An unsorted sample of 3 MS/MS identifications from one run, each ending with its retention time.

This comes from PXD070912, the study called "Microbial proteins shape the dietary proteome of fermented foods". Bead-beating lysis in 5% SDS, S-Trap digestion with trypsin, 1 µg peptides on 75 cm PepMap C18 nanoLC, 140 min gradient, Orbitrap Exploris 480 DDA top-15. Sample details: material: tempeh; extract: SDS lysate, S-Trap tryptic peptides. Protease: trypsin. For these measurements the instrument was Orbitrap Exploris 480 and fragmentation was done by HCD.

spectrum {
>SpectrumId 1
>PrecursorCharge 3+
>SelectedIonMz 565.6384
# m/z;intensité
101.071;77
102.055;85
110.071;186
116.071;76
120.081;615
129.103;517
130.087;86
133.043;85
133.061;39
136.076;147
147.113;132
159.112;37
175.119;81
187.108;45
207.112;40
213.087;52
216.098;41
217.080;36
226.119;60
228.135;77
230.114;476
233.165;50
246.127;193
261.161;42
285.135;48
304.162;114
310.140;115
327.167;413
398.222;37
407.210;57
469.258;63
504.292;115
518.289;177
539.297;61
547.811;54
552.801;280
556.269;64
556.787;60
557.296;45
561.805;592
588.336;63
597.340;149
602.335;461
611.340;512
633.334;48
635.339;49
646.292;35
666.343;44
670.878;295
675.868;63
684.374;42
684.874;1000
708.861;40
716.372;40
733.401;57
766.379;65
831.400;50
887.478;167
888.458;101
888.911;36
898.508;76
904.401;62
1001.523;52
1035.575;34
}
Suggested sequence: VSSIRINQHSVFPPN - secure, 99%
Fragment annotation: {"b12++": 684.874, "immonium F": 120.081, "b10++": 561.805, "b11++": 611.340, "y2": 230.114, "b11-H2O++": 602.335, "y3": 327.167, "b10-H2O++": 552.801, "immonium H": 110.071, "b9++": 518.289, "y3-NH3": 310.140, "internal IN": 228.135, "immonium Q": 101.071, "b8": 898.508, "b12-H2O++": 675.868, "b13++": 733.401, "y2-NH3": 213.087, "b2": 187.108, "y1": 133.061, "a2": 159.112, "b9": 1035.575}
Eluted at 58.7 min

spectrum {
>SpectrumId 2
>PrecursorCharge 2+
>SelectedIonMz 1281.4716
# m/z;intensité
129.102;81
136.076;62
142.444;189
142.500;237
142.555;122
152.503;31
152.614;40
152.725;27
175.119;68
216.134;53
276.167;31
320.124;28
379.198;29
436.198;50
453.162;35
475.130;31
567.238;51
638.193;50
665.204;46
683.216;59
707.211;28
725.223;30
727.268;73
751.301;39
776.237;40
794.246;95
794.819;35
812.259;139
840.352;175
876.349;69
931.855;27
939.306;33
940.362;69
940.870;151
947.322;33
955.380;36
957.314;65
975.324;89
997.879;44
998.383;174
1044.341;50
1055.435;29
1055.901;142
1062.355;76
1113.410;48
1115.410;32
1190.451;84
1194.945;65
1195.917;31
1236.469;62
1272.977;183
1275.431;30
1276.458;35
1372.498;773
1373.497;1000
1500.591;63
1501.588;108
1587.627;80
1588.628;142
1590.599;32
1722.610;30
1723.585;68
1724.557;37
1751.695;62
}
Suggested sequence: SSYDDDEYSKPC(cam)C(cam)DLC(cam)MC(cam)TR - secure, 99%
Fragment annotation: {"y10 M+1": 1373.497, "y10": 1372.498, "y6": 840.352, "y14++ M+1": 940.870, "y12 M+1": 1588.628, "b7": 812.259, "y11 M+1": 1501.588, "b7-H2O": 794.246, "b8": 975.324, "b10": 1190.451, "y12": 1587.627, "b9": 1062.355, "y5": 727.268, "y14++": 940.362, "y1": 175.119, "b8-H2O": 957.314, "y11": 1500.591, "immonium Y": 136.076, "b6": 683.216, "internal SK": 216.134, "y4": 567.238, "y3": 436.198, "b9-H2O": 1044.341, "b6-H2O": 665.204, "y15++": 997.879, "y7": 955.380, "b4": 453.162, "a8": 947.322, "y8": 1115.410, "y2": 276.167, "internal DDDE": 475.130, "y9": 1275.431, "internal YSK": 379.198, "b3-H2O": 320.124, "y14-NH3++": 931.855}
Eluted at 56.4 min

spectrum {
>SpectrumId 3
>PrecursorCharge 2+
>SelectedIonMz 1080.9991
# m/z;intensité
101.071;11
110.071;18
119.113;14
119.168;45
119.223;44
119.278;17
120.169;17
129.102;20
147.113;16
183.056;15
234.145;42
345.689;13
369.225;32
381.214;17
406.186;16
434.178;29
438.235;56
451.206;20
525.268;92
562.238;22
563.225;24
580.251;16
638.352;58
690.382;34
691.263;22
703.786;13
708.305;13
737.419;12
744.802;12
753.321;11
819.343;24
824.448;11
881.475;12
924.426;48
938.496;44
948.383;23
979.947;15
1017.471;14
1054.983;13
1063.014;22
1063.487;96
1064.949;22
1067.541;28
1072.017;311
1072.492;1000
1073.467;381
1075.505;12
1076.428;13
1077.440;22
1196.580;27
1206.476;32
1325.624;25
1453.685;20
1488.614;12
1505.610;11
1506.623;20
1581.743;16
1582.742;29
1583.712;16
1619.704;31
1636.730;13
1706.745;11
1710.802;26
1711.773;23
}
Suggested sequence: QGQHQ(deam)QQEEEGGSVLSGFSK - secure, 99%
Fragment annotation: {"y5": 525.268, "y6": 638.352, "y4": 438.235, "y17++": 924.426, "y10": 938.496, "y2": 234.145, "b10-NH3": 1206.476, "b15-NH3": 1619.704, "y15 M+1": 1582.742, "b4-NH3": 434.178, "y11": 1067.541, "y12": 1196.580, "y13": 1325.624, "b7-NH3": 819.343, "b5-NH3": 563.225, "b8-NH3": 948.383, "b5-H2O": 562.238, "y14": 1453.685, "b14-NH3": 1506.623, "y1-H2O": 129.102, "b4": 451.206, "immonium H": 110.071, "y3": 381.214, "y15": 1581.743, "y1": 147.113, "b5": 580.251, "y18-NH3++": 979.947, "b6": 708.305, "b15": 1636.730, "b13-H2O++": 703.786, "y7": 737.419, "y9": 881.475, "a1": 101.071, "b14-H2O++": 753.321, "y8": 824.448}
Eluted at 50.1 min